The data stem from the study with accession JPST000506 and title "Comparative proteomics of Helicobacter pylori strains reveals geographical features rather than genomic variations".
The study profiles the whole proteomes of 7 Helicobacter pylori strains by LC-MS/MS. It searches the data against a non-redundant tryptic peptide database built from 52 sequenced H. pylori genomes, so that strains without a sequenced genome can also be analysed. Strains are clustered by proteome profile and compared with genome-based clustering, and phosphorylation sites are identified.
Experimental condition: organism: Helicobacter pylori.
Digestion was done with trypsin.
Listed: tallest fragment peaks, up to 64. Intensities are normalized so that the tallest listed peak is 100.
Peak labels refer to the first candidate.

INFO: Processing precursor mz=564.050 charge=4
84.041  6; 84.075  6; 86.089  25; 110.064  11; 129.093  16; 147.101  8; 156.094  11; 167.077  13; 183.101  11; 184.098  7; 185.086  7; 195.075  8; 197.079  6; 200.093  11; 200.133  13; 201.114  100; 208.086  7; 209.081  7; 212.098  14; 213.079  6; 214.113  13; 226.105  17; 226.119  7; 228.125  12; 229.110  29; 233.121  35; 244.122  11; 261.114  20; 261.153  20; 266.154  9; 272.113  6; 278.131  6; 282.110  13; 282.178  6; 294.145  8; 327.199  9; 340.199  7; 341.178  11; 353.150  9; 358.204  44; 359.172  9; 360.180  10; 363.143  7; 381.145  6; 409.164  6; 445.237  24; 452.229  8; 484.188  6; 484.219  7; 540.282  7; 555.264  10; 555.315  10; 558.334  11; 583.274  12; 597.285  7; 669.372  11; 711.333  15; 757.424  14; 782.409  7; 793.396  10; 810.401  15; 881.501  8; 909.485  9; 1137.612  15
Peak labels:
| m/z | ion |
|---|---|
| 261.153 | y2 +NK |
| 358.204 | y3 +P |
| 445.237 | y4 +S |
| 558.334 | y5 +L |
| 757.424 | y7 +AQ |
| 229.110 | b2 +DI |
| 555.315 | b5 +VNI |
| 1137.612 | b11 |
| 244.122 | y2-NH3 |
| 340.199 | y3-H2O |
| 341.178 | y3-NH3 |
| 214.113 | y4-H2O++ |
| 669.372 | y6-NH3 |
| 327.199 | int. IVN |
| 353.150 | int. ASHG |
| 359.172 | int. NIM |
Call: DIVNIMASHGVPYVAQLSPNK [0.90]
Chemical formula: C100H161N27O30S | Explained intensity: 30% | Bonds covered: 8 of 20 | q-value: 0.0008 | Residues the ladder does not order: D1-I2, V3-I5, M6-V11, P12-V14, A15-Q16, N20-K21